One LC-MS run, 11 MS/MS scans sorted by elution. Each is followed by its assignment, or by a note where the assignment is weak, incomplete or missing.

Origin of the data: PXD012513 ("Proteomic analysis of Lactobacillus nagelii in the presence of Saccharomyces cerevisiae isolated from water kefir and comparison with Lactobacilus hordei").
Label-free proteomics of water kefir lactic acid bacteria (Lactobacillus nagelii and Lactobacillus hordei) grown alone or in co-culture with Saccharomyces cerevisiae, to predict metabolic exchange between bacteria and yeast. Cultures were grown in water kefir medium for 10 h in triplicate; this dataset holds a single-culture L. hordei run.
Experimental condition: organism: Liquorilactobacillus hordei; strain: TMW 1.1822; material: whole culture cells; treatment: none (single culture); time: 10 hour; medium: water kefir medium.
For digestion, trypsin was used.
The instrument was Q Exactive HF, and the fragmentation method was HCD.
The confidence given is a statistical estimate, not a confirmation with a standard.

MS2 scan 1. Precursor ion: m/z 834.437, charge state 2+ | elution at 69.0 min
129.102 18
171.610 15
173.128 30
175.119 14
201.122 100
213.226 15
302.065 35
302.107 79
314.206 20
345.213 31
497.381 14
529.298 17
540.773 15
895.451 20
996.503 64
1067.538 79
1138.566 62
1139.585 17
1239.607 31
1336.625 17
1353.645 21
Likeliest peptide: SLLNTAATTYATNPTK isolated at M+1 (99%)
Modified residues: none | Molecular formula: C72H119N19O26 | Theoretical neutral mass: 1665.8574 Da | Measured neutral mass: 1666.859 Da (M+1 peak) | Residues the ladder does not order: S1-L2, T9-N13, P14-K16
Marked peaks: 201.12 b_2, 1067.54 y_10, 996.50 y_9, 1138.57 y_11, 345.21 y_3, 1239.61 y_12, 173.13 a_2, 1353.65 y_13, 314.21 b_3, 895.45 y_8, 129.10 y_1-H2O, 529.30 b_5, 1336.63 y_13-NH3

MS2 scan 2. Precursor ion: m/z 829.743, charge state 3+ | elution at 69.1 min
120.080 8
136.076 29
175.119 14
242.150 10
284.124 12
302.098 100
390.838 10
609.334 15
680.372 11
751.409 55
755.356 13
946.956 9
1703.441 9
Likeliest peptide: ETAYNTSQQKIDEQVAAGTLYR isolated at M+1 (55%)
Measured neutral mass: 2486.207 Da (M+1 peak)
Marked peaks: 751.41 y_7, 136.08 Y immonium, 609.33 y_5, 175.12 y_1, 284.12 b_3-H2O, 680.37 y_6, 242.15 int VAA

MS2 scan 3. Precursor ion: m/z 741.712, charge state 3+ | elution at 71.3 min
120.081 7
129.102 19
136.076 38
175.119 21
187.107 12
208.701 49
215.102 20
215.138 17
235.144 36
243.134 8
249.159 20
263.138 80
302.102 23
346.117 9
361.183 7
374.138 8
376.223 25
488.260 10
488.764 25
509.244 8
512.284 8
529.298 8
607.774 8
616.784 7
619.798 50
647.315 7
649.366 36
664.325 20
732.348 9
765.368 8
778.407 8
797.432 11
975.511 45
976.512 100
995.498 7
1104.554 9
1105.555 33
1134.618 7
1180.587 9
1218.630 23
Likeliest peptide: DVLGEHTHQAGSLVEPTYLR isolated at M+1 (90%)
Modified residues: none | Molecular formula: C97H152N28O32 | Theoretical neutral mass: 2221.1127 Da | Measured neutral mass: 2222.114 Da (M+1 peak) | Residues the ladder does not order: D1-V2, L3-Q9, G11-S12, L13-V14, P16-L19
Marked peaks: 136.08 Y immonium, 649.37 y_5, 175.12 y_1, 664.33 b_13-H2O²⁺, 215.10 b_2, 187.11 a_2, 778.41 y_6, 607.77 b_12-H2O²⁺, 509.24 b_9²⁺, 616.78 b_12²⁺, 1134.62 y_10, 995.50 y_18-H2O²⁺

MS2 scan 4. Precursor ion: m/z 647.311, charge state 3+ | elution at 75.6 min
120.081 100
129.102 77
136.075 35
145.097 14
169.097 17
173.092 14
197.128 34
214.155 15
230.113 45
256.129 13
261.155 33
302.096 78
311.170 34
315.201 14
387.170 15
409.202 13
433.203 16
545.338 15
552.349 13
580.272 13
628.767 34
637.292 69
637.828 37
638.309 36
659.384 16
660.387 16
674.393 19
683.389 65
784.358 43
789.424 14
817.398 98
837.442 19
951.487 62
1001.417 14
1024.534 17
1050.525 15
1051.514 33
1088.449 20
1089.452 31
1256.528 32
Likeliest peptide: LKNPVMPASGC[+57.0215]FGFGDNK isolated at M+1 (99%)
Modified residues: carbamidomethylation on C11 | Molecular formula: C85H131N23O25S2 | Theoretical neutral mass: 1937.9128 Da | Measured neutral mass: 1938.911 Da (M+1 peak) | Residues the ladder does not order: L1-V5, P7-A8, G10-C11, G15-D16, N17-K18
Marked peaks: 120.08 F immonium, 129.10 y_1-H2O, 637.29 y_6, 683.39 b_6, 784.36 y_7, 628.77 y_12²⁺, 311.17 int NPV, 261.16 y_2, 1256.53 y_12, 1089.45 y_10 isotope, 1088.45 y_10, 433.20 y_4, 387.17 int MPAS, 1001.42 y_9, 580.27 y_5, 552.35 b_5, 256.13 int PAS

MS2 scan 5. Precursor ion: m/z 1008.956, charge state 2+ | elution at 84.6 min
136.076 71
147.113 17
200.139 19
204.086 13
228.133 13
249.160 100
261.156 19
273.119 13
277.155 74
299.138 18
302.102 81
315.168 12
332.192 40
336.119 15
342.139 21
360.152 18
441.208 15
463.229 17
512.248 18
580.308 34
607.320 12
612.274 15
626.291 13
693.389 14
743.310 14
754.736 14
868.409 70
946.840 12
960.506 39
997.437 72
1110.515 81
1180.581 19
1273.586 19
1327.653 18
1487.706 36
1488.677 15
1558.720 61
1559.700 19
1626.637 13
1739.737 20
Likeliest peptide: IYYGDMYLEGGQYMANK isolated at M+1 (90%)
Modified residues: none | Molecular formula: C91H130N20O28S2 | Theoretical neutral mass: 2014.8805 Da | Measured neutral mass: 2015.897 Da (M+1 peak) | Residues the ladder does not order: I1-Y2, Y3-D5, G10-Q12
Marked peaks: 249.16 a_2, 1110.52 y_10, 277.16 b_2, 997.44 y_9, 136.08 Y immonium, 868.41 y_8, 332.19 y_3, 1739.74 y_15, 261.16 y_2, 1273.59 y_11, 463.23 y_4, 147.11 y_1, 612.27 b_5, 336.12 int YGD, 743.31 b_6, 626.29 y_5, 315.17 y_3-NH3

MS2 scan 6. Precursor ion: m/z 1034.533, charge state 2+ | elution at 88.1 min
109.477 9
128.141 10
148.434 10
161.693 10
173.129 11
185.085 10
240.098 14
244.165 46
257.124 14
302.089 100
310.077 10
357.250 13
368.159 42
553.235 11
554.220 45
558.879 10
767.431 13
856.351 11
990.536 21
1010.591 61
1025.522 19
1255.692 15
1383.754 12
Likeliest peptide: QQQADLQNMPVTLDQLPK isolated at M+1 (90%)
Modified residues: none | Molecular formula: C88H147N25O30S | Theoretical neutral mass: 2066.0466 Da | Measured neutral mass: 2067.051 Da (M+1 peak) | Residues the ladder does not order: Q3-L6, N8-M9, P10-Q15, P17-K18
Marked peaks: 1010.59 y_9, 244.17 y_2, 554.22 b_5-NH3, 368.16 b_3-NH3, 1025.52 parent-NH3²⁺, 1255.69 y_11, 257.12 b_2, 240.10 b_2-NH3, 357.25 y_3, 1383.75 y_12, 553.24 b_5-H2O

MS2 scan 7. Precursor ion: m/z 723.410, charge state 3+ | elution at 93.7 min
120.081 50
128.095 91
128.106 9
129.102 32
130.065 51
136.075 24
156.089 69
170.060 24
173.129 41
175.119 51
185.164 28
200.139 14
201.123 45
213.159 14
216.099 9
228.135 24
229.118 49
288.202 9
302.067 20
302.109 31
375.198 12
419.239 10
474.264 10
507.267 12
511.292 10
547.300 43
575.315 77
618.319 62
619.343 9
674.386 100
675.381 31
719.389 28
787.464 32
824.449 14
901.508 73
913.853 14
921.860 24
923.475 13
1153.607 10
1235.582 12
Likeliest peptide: VEIKPAADLTNLNIVTVAER isolated at M+2 (85%) / VEIKPAADLTN[+0.9840]LNIVTVAER isolated at M+1 (5%)
A deamidated peptide is hard to tell from a heavier isotope of the unmodified one.
Modified residues: none | Molecular formula: C95H164N26O31 | Theoretical neutral mass: 2165.2056 Da | Measured neutral mass: 2167.208 Da (M+2 peak) | Residues the ladder does not order: V1-E2, I3-D8, L9-L12, A18-E19
Marked peaks under the best match: 674.39 y_6, 575.32 y_5, 901.51 y_8, 175.12 y_1, 229.12 b_2, 201.12 a_2, 787.46 y_7, 824.45 b_8, 375.20 y_3, 474.26 y_4

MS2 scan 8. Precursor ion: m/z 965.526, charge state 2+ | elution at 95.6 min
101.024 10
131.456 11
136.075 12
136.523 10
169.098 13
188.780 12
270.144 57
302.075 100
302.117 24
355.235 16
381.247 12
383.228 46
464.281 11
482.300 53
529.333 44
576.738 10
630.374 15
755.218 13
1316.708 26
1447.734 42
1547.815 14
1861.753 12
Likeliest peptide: TPALVMSGINDLSTPVVSK isolated at M+1 (90%)
Modified residues: none | Molecular formula: C84H145N21O28S | Theoretical neutral mass: 1928.0289 Da | Measured neutral mass: 1929.037 Da (M+1 peak) | Residues the ladder does not order: T1-A3, S7-S13, P15-K19
Marked peaks: 270.14 b_3, 482.30 b_5, 383.23 b_4, 529.33 y_5, 1447.73 y_14, 1316.71 y_13, 355.24 a_4, 630.37 y_6, 169.10 int PA, 381.25 int PALV, 464.28 b_5-H2O

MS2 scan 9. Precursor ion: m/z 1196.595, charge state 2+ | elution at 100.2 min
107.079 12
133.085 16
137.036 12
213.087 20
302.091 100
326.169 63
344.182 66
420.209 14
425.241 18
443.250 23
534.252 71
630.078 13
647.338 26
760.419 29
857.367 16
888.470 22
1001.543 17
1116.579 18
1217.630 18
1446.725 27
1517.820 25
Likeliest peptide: ETIVMDNAADLTDIQLINGSEK isolated at M+2 (90%)
Modified residues: none | Molecular formula: C100H168N26O39S | Theoretical neutral mass: 2389.1683 Da | Measured neutral mass: 2391.175 Da (M+2 peak) | Residues the ladder does not order: E1-I3, M5-L11, D13-I14, G19-K22
Marked peaks: 534.25 y_5, 344.18 b_3, 326.17 b_3-H2O, 760.42 y_7, 647.34 y_6, 443.25 b_4, 888.47 y_8, 213.09 b_2-H2O, 425.24 b_4-H2O, 1217.63 y_11, 1116.58 y_10, 857.37 b_8-NH3, 420.21 y_4

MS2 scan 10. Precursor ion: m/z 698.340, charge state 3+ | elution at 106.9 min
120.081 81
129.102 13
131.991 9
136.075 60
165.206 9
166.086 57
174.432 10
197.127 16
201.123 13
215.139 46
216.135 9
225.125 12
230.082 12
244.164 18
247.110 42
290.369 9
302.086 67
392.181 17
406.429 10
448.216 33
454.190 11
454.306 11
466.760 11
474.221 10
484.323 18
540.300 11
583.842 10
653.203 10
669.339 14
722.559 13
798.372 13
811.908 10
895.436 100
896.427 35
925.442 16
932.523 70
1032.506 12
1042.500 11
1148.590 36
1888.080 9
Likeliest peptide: ELNDSISKYFPEEAFFR isolated at M+1 (90%)
Modified residues: none | Molecular formula: C97H138N22O30 | Theoretical neutral mass: 2090.9949 Da | Measured neutral mass: 2091.998 Da (M+1 peak) | Residues the ladder does not order: E1-L2, N3-Y9, A14-R17
Marked peaks: 895.44 y_7, 120.08 F immonium, 136.08 Y immonium, 215.14 a_2, 448.22 y_7²⁺, 925.44 y_15²⁺, 669.34 y_5, 201.12 int SI, 798.37 y_6, 225.13 b_2-H2O, 1032.51 b_9-H2O, 1042.50 y_8, 540.30 y_4, 454.19 b_4-H2O, 216.14 int SK

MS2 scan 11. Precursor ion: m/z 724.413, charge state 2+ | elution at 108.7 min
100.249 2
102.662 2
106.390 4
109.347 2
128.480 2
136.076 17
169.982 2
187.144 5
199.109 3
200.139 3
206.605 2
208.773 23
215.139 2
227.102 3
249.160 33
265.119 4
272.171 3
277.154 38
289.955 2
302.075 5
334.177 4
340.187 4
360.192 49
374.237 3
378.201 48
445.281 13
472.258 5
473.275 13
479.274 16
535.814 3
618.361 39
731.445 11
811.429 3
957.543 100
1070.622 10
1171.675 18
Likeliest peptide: LYTLPEIPFGGIK (75%) / LYTLPELPFGGIK (25%)
Leucine and isoleucine cannot be told apart here.
Measured neutral mass: 1446.811 Da
Marked peaks under the best match: 957.54 y_9, 360.19 b_3-H2O, 378.20 b_3, 618.36 y_6, 277.15 b_2, 249.16 a_2, 1171.68 y_11, 136.08 Y immonium, 479.27 y_9²⁺, 473.28 b_4-H2O, 731.45 y_7, 1070.62 y_10, 187.14 int TL-CO, 472.26 int PFGGI, 265.12 int YT, 340.19 int LPE, 199.11 int PE-CO, 227.10 int PE, 535.81 y_10²⁺, 374.24 y_4, 215.14 int TL